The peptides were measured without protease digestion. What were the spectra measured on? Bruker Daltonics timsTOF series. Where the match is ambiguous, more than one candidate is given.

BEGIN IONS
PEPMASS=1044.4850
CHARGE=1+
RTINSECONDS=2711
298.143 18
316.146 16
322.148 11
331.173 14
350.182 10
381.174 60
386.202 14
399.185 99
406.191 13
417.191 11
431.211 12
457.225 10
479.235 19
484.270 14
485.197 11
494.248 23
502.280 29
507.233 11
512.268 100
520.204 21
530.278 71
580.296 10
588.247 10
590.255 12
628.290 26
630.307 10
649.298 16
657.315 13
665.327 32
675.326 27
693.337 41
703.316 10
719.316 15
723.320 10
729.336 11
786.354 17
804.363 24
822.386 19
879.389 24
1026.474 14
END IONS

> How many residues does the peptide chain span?
The peptide is 9 residues long.

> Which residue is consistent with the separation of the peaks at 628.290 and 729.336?
Measured gap 101.046 versus residue mass 101.048: a match to threonine (T).

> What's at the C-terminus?
Phenylalanine (F).

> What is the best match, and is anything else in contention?
DVTTLYEGF [secure]

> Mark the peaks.
b3 (316.146), b4-H2O (399.185), internal LYE (406.191), b4 (417.191), a5 (502.280), internal TLYE (507.233), b5-H2O (512.268), b5 (530.278), y5 (628.290), b6-H2O (675.326), b6 (693.337), y6 (729.336), b7-H2O (804.363), b7 (822.386), b8 (879.389), precursor-H2O (1026.474)

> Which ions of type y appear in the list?
y5 and y6.

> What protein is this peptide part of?
Long-chain-fatty-acid--CoA ligase 1 (ACSL1, P33121), residues 88 to 96.